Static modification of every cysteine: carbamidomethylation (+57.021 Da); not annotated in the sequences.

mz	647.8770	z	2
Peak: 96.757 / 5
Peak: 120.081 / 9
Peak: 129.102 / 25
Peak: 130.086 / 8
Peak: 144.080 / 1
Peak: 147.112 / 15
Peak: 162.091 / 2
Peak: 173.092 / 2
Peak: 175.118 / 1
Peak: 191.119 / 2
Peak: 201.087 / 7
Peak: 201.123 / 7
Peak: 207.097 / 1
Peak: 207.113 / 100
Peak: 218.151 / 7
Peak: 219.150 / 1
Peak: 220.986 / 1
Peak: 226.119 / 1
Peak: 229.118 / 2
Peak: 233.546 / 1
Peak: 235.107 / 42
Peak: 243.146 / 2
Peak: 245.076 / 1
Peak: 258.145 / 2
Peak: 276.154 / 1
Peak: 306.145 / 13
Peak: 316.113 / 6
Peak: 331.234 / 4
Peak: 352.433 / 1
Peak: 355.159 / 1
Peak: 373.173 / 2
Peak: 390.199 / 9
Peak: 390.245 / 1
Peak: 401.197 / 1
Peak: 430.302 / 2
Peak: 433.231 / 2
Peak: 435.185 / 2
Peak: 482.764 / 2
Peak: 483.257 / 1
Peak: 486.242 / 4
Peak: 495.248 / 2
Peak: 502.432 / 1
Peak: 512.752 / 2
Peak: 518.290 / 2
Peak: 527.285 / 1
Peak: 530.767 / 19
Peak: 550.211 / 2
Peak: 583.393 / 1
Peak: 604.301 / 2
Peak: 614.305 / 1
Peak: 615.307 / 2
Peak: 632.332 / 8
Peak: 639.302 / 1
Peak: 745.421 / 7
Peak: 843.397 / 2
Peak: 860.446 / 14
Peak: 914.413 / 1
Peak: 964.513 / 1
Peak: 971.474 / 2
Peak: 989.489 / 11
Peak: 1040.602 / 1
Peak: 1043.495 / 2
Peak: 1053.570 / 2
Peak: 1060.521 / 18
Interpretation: KLSGNDHIVIAK
Reliability: high
Mods: none | Chemical formula: C57H99N17O17 | Calculated mass: 1293.7405 Da | Error: -0.8 ppm | Matched intensity: 20% | Source protein: Protein disulfide-isomerase (TRIADDRAFT_63251, B3RSE4) | Location: 388-399 | Residues whose order the peaks leave open: K1-L2, S3-D6, H7-I8
Labelled peaks: 147.112 y1 | 218.151 y2 | 331.234 y3 | 430.302 y4 | 1053.570 y10 | 527.285 y10++ | 615.307 b6 | 433.231 b8++ | 964.513 b9 | 482.764 b9++ | 129.102 y1-H2O | 130.086 y1-NH3 | 201.123 y2-NH3 | 518.290 y10-H2O++ | 483.257 b5-NH3
Likely interfering peptide: SFAEDINKNEK (2+), giving 235.107 b2 | 276.154 y2 | 306.145 b3 | 390.199 y3 | 435.185 b4 | 550.211 b5 | 632.332 y5 | 745.421 y6 | 860.446 y7 | 989.489 y8 | 1060.521 y9

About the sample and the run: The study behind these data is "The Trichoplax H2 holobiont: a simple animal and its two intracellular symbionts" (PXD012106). The sample analysed here came from Trichoplax sp. H2. Sample conditions: material: whole animals. Digestion of the proteins employed trypsin. Measured on Q Exactive (HCD).